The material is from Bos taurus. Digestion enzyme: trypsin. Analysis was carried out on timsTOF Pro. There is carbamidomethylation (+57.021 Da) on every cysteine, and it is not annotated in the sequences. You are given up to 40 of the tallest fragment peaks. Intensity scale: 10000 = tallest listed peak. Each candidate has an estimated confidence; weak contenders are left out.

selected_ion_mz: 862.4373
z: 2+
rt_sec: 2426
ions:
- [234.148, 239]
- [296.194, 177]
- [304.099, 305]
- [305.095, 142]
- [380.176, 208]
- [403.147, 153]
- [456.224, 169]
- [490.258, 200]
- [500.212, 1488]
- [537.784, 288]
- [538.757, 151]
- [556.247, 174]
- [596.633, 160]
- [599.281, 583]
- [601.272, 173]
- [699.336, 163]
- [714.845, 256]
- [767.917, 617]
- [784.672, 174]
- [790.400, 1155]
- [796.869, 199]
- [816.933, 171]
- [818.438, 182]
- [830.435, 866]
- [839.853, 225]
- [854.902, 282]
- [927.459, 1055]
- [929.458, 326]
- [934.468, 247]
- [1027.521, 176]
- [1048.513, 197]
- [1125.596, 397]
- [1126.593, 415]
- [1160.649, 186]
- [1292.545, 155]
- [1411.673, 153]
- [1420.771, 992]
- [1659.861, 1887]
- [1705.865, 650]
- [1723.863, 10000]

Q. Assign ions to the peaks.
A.
m/z 234.148: y(2)
m/z 296.194: internal PVV
m/z 304.099: b(2)
m/z 500.212: b(4)
m/z 599.281: b(5)
m/z 767.917: y(16)^2
m/z 790.400: y(9)
m/z 830.435: p-CH4SO^2
m/z 927.459: y(10)
m/z 934.468: b(8)
m/z 1048.513: b(10)
m/z 1125.596: y(12)
m/z 1126.593: y(12) isotope
m/z 1420.771: y(15)
m/z 1723.863: p

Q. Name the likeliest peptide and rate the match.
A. (+42.01)-M(+15.99)NPVVVVHGGGASNISK, firm, 99%